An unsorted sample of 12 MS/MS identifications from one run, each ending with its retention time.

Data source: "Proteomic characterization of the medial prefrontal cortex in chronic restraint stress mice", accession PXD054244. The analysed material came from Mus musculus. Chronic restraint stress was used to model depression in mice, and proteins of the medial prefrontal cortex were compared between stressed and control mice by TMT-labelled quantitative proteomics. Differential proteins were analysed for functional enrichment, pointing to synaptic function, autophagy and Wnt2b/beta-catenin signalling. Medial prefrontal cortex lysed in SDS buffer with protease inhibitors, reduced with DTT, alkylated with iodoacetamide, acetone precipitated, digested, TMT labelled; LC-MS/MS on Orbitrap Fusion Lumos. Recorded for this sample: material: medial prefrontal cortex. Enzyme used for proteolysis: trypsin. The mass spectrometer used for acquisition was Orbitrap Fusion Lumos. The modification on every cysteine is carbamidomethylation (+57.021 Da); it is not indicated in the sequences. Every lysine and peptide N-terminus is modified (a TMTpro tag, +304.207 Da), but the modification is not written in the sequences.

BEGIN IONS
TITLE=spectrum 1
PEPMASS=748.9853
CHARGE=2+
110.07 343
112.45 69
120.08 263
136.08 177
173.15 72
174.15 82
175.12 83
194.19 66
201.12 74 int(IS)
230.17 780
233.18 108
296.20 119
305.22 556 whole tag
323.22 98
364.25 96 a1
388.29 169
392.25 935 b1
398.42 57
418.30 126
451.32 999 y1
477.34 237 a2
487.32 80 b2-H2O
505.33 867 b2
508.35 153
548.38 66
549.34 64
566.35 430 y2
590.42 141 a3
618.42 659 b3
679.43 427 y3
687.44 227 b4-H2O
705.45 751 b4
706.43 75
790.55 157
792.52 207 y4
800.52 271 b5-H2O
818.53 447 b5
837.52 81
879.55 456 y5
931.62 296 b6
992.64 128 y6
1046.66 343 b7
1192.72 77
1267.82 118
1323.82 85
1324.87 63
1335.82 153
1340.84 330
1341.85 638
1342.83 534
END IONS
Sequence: SIISLLDK
Probability: 0.98
Eluted at 51.9 min

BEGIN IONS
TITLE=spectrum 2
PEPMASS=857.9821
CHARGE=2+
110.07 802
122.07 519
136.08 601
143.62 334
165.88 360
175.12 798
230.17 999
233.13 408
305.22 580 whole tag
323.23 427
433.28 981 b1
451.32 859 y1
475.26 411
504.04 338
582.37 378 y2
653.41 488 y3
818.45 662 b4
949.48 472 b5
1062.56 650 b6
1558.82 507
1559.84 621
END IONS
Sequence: QQQEMLAMK
Probability: 0.99
Eluted at 34.7 min

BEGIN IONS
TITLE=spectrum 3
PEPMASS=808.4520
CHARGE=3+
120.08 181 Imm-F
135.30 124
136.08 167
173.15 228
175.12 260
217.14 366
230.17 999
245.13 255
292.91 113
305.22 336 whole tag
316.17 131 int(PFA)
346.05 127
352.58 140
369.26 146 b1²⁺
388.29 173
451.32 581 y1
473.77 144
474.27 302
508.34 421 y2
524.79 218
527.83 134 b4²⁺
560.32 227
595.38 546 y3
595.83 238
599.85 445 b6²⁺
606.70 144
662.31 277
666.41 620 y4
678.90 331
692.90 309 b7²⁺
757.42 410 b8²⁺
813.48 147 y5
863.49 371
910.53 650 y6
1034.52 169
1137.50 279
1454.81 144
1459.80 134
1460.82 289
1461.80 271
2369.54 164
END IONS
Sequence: KTSEGSWEPFASGK
Probability: 0.99
Eluted at 37.2 min

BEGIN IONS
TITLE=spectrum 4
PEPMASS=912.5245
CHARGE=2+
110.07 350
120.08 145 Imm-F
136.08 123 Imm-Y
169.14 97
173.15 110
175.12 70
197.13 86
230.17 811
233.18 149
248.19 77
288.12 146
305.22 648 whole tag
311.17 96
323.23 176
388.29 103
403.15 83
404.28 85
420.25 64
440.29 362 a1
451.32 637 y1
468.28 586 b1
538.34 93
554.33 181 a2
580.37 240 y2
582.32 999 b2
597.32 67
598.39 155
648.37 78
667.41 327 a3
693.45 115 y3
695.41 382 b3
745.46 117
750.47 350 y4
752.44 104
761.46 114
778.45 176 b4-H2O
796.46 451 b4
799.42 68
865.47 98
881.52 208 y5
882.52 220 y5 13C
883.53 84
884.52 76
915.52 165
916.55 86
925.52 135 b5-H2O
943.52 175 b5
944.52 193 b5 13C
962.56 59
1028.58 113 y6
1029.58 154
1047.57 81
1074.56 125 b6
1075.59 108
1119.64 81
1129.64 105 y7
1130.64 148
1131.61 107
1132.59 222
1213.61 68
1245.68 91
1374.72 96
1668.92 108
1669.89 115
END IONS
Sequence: YNITFMGLEK
Probability: 0.90
Eluted at 50.0 min

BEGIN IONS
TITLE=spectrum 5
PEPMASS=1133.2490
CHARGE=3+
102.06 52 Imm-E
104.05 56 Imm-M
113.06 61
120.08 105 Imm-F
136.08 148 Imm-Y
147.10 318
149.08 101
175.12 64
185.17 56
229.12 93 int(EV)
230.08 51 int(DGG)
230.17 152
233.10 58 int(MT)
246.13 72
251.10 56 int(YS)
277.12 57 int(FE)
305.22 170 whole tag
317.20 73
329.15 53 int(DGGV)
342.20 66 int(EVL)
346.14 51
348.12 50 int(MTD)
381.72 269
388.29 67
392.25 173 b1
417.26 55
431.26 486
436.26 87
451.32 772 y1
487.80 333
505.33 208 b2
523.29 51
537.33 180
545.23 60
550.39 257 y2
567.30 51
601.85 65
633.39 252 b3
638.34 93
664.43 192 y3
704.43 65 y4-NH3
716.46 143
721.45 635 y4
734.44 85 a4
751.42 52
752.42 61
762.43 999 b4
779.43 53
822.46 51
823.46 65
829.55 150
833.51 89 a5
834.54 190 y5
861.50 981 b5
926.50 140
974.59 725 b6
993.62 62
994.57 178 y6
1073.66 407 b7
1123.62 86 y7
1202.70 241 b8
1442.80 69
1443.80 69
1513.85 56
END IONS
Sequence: SIQEVLVEMTDGGVDYSFECIGNVK
Probability: 0.99
Eluted at 60.3 min

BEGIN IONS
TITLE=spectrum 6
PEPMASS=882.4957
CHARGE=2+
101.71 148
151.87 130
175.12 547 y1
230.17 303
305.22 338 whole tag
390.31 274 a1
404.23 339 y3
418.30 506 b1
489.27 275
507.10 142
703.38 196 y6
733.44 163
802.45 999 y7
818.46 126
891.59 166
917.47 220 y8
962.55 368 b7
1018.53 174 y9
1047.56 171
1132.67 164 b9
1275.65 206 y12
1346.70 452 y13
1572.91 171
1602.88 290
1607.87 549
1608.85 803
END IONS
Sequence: LAGSLTDVAVETQR
Probability: 0.99
Eluted at 41.1 min

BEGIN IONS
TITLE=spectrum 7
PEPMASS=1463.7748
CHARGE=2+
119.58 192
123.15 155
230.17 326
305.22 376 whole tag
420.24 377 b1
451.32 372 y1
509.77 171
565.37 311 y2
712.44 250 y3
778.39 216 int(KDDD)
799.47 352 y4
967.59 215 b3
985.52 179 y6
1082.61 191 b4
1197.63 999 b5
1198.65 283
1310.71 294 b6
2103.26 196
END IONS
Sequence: DKDDDLPQFTSAGESFNK
Probability: 0.99
Eluted at 40.2 min

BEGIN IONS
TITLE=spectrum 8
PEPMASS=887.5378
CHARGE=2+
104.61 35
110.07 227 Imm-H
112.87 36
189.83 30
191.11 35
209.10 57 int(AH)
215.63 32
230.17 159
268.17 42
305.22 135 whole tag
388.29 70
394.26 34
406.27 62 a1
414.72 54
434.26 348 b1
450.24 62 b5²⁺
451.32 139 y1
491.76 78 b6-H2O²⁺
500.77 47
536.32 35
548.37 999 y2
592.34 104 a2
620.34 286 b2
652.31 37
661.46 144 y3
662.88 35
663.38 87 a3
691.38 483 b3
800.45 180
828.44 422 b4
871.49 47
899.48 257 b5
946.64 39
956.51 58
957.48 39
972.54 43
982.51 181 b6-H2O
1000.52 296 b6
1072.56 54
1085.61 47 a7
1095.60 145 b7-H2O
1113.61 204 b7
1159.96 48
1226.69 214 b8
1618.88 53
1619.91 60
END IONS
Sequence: EWAHATIIPK
Probability: 0.90
Eluted at 36.8 min

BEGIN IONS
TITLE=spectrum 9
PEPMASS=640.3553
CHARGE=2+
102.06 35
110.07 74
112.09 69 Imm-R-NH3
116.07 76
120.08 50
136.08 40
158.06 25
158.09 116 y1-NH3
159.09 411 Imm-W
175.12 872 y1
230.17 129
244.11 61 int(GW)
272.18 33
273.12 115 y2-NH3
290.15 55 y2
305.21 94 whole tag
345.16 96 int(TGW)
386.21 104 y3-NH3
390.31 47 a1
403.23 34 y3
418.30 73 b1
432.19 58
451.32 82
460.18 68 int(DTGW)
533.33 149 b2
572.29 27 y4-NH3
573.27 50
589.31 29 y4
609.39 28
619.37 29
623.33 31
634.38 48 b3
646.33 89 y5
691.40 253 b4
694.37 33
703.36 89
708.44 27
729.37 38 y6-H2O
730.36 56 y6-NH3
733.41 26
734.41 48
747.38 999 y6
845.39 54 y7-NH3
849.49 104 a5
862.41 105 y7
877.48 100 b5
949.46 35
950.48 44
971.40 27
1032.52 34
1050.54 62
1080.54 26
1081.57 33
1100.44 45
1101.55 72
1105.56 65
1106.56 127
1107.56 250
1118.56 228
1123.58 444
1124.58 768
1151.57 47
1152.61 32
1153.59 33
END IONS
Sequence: IDTGWLDR
Probability: 0.99
Eluted at 43.4 min

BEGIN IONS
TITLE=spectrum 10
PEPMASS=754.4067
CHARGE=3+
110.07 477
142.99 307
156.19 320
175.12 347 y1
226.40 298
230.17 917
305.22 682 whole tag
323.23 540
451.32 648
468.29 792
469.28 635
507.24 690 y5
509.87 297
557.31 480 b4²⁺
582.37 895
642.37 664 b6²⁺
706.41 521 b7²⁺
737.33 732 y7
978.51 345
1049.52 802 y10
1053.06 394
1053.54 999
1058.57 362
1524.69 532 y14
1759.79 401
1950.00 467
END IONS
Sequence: KCSEVAQLTEGMSGR
Probability: 0.99
Eluted at 35.3 min

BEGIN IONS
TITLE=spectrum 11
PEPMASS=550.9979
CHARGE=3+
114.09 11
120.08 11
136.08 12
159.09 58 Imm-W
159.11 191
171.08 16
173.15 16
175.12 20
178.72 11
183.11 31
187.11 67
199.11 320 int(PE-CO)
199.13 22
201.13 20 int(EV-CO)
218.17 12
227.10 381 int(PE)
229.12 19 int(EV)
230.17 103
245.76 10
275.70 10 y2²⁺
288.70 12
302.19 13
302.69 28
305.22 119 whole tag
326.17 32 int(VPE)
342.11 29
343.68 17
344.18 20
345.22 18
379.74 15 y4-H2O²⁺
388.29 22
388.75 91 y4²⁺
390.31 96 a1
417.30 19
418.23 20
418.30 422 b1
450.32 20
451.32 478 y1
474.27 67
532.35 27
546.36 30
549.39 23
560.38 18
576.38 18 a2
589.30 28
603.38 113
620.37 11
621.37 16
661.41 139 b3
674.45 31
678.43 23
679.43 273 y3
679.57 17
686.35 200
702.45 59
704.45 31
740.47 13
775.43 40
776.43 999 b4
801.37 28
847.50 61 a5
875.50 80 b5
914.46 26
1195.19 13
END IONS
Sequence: LWGDVPEVK
Probability: 0.99
Eluted at 47.0 min

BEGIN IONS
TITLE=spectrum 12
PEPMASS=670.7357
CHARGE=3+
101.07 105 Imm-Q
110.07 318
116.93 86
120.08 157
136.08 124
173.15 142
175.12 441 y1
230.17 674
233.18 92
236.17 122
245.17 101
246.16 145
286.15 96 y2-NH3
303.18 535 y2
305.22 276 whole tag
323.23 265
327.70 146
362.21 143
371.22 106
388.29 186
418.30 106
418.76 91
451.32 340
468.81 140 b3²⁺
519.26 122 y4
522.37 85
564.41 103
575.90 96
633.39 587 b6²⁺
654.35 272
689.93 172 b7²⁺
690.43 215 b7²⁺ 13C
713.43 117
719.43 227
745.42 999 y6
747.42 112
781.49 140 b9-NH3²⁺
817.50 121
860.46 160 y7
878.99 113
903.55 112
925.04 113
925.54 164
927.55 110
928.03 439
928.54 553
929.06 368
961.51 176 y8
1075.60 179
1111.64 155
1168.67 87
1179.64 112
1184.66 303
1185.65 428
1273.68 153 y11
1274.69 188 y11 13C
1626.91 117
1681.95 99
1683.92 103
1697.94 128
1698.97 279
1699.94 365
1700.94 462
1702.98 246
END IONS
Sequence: KAQLTDLLSEQR
Probability: 0.99
Eluted at 39.5 min